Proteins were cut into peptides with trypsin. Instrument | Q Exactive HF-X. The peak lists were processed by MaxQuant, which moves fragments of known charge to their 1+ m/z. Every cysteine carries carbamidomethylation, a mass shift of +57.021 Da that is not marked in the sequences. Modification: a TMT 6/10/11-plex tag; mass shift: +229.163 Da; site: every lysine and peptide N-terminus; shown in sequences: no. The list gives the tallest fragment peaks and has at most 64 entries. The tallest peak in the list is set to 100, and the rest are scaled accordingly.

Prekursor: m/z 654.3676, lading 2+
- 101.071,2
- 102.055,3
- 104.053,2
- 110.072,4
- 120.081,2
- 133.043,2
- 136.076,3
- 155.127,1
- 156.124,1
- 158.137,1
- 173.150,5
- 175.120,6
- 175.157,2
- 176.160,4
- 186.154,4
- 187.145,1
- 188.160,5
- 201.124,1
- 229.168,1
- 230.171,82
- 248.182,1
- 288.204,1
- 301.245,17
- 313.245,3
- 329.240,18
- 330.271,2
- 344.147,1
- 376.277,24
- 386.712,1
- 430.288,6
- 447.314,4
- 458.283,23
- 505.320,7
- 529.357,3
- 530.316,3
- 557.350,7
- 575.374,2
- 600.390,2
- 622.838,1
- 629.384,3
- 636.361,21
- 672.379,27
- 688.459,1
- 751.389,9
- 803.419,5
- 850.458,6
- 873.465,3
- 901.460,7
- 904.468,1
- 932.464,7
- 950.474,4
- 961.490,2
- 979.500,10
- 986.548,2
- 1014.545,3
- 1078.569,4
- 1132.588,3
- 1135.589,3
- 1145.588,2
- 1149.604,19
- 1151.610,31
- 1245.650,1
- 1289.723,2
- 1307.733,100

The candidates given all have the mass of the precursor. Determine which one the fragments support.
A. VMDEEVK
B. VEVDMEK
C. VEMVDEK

B (VEVDMEK). In terms of matched b and y ions, the counts are 4 for A, 12 for B and 8 for C.

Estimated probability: 0.99
Peak annotations: 102.055 is imm. E, 104.053 is imm. M, 230.171 is intact tag, 301.245 is a1+, 329.240 is b1+, 344.147 is int EVD, 376.277 is y1+, 430.288 is a2+, 458.283 is b2+, 505.320 is y2+, 529.357 is a3+, 557.350 is b3+, 636.361 is y3+, 672.379 is b4+, 751.389 is y4+, 803.419 is b5+, 850.458 is y5+, 904.468 is a6+, 932.464 is b6+, 961.490 is y6-H2O+, 979.500 is y6+, 1307.733 is parent+